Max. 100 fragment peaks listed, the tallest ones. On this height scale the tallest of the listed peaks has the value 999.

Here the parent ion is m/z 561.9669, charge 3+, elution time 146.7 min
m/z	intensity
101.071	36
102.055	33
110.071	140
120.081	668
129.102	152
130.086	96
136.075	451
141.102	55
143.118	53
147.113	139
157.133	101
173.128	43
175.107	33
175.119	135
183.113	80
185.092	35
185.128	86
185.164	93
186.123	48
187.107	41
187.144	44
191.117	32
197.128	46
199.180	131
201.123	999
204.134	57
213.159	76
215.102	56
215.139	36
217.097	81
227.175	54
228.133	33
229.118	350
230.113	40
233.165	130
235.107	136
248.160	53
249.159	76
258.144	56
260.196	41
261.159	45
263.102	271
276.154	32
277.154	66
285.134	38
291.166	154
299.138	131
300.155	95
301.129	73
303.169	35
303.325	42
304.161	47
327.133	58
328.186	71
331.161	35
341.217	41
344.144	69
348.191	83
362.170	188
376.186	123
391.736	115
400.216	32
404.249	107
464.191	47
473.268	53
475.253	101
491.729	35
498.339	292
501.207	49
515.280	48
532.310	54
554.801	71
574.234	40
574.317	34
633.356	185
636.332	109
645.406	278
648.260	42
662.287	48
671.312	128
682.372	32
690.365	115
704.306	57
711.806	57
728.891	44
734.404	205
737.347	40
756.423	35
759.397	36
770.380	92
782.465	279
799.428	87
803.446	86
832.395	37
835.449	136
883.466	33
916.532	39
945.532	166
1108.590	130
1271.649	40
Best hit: DLALYYYHFPLLR
Assignment confidence: very strong, 99%
Modified residues: none; Calculated monoisotopic mass: 1682.8821 Da; Precursor error: -1.9 ppm; Explained intensity: 51%; Bonds covered: 9 of 12; Residues the ladder does not order: D1-L2, P10-L12
Assigned peaks:
* 110.071 = imm(H)
* 120.081 = imm(F)
* 136.075 = imm(Y)
* 157.133 = internal-LA-CO
* 175.119 = y1+
* 185.128 = internal-LA
* 199.180 = internal-LL-CO
* 201.123 = a2+
* 227.175 = internal-LL
* 229.118 = b2+
* 249.159 = internal-LY-CO
* 277.154 = internal-LY
* 285.134 = internal-HF
* 299.138 = internal-YY-CO
* 300.155 = b3+
* 301.129 = internal-YH
* 327.133 = internal-YY
* 348.191 = internal-ALY
* 391.736 = y6++
* 464.191 = internal-YYH
* 473.268 = y7++
* 498.339 = y4+
* 554.801 = y8++
* 636.332 = y9++
* 645.406 = y5+
* 782.465 = y6+
* 945.532 = y7+
* 1108.590 = y8+
* 1271.649 = y9+

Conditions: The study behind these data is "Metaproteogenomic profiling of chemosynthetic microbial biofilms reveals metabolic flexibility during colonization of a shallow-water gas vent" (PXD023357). Digest: trypsin.